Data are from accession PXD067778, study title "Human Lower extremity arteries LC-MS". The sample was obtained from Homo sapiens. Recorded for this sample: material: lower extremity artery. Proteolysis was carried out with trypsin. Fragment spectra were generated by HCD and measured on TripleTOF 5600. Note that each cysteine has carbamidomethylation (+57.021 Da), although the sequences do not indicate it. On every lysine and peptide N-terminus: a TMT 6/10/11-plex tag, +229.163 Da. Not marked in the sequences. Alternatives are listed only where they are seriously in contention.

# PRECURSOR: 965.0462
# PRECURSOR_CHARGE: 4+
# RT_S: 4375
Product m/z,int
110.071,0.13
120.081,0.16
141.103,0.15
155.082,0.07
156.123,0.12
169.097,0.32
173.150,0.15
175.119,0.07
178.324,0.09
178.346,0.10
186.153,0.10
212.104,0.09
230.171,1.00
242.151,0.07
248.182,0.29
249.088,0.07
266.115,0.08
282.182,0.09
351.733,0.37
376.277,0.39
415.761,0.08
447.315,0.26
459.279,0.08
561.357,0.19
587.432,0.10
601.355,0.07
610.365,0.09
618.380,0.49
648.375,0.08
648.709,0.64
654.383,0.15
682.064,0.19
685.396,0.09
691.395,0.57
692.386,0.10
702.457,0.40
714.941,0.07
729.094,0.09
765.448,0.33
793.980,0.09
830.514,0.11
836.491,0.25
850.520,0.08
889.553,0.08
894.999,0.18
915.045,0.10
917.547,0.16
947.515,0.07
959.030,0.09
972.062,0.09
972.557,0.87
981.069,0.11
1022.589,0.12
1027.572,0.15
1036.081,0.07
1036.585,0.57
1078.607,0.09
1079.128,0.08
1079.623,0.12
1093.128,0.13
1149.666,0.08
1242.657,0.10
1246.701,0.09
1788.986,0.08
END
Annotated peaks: imm F 120.081, int. PA-CO 141.103, int. PG 155.082, int. PA 169.097, int. NP 212.104, cleaved tag 230.171, int. QI 242.151, int. PAL 282.182, b2++ 351.733, y1 376.277, b3++ 415.761, y2 447.315, b4++ 459.279, y3 561.357, b1 587.432, y4-NH3 601.355, b11+++ 610.365, y4 618.380, b12+++ 648.709, b13+++ 691.395, b2 702.457, b7++ 714.941, b14+++ 729.094, y5 765.448, b9++ 793.980, b3 830.514, y6 836.491, b10++ 850.520, a4 889.553, b11++ 915.045, b4 917.547, y7-H2O 947.515, b12++ 972.557, b13-H2O++ 1027.572, b13++ 1036.585, y8 1078.607, b14++ 1093.128, y10 1246.701
Top hit: KDQSPGKGTLEDQIIQANPALEAFGNAK
Estimated probability: 0.99
Mods: only the fixed ones; Formula: C159[13C]16H286N40[15N]4O52; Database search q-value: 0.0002; Protein match: Myosin-7 (MYH7, P12883); Protein's organism: Homo sapiens; Observed mass: 3856.156 Da; Order taken from the database: P5-K7, G8-T9, I15-N18, P19-A20, L21-E22